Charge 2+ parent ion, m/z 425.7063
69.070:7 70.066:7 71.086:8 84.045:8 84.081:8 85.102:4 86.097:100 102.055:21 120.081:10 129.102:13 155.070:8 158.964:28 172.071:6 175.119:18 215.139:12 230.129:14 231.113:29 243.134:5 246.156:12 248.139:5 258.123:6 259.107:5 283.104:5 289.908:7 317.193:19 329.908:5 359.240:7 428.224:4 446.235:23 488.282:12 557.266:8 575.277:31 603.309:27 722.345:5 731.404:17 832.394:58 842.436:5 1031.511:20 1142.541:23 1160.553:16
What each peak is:
| m/z | ion |
|---|---|
| 84.045 | Imm-E-H2O |
| 102.055 | Imm-E |
| 120.081 | Imm-F |
| 175.119 | y1 |
| 246.156 | y2 |
| 248.139 | a2 |
| 258.123 | b2-H2O |
| 259.107 | b2-NH3 |
| 317.193 | y3 |
| 428.224 | y4-H2O |
| 446.235 | y4 |
| 557.266 | y5-H2O |
| 575.277 | y5 |
| 722.345 | y6 |
Candidates:
  QFEEAAR: confident, 99%
Modified residues: none; Formula: C36H55N11O13; Theoretical neutral mass: 849.3981 Da; Precursor error: -0.0 ppm; Intensity explained: 28%; Cleavages seen: 6 of 6; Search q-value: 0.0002; Taxon: Nitrososphaera viennensis; Measured neutral mass: 849.398 Da; Residues the ladder does not order: none

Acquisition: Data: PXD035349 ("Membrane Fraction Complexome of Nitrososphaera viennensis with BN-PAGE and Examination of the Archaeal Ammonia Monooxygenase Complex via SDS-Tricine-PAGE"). Species: Nitrososphaera viennensis EN76. Membrane fractions were isolated by ultracentrifugation, solubilised with DDM and separated by 3-12% BN-PAGE or 15% SDS-Tricine-PAGE. Gel bands were reduced, alkylated and digested with trypsin, chymotrypsin or GluC, then desalted on C18 StageTips. Analysis by nanoLC-MS/MS on a Q Exactive HF-X with HCD. The sample: strain: EN76; material: membrane fraction; medium: freshwater medium with ammonium chloride and pyruvate; setting: continuous bioreactor culture; extract: n-dodecyl-beta-D-maltoside solubilised membrane proteins, gel bands. Enzymatic digestion was performed using trypsin. Note that fragments of known charge are reported as if singly charged.